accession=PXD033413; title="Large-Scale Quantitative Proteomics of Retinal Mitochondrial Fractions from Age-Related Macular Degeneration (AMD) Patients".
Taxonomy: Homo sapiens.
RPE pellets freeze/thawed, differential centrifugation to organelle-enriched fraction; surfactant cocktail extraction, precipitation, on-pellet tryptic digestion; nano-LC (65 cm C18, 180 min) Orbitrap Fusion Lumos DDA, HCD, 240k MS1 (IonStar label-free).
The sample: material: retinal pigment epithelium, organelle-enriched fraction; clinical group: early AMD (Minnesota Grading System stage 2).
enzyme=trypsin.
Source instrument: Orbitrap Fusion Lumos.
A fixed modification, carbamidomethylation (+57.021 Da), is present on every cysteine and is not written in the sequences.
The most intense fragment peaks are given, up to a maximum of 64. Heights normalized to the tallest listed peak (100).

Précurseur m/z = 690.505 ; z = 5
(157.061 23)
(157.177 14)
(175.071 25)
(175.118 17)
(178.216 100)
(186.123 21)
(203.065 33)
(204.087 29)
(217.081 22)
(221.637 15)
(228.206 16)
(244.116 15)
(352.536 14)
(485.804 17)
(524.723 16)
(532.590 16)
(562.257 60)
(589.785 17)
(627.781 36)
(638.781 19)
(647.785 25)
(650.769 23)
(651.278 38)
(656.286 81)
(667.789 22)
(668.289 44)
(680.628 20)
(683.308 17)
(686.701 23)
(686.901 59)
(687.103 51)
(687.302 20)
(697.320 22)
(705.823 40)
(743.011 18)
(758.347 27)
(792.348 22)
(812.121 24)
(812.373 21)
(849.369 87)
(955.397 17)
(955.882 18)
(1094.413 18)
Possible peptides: none found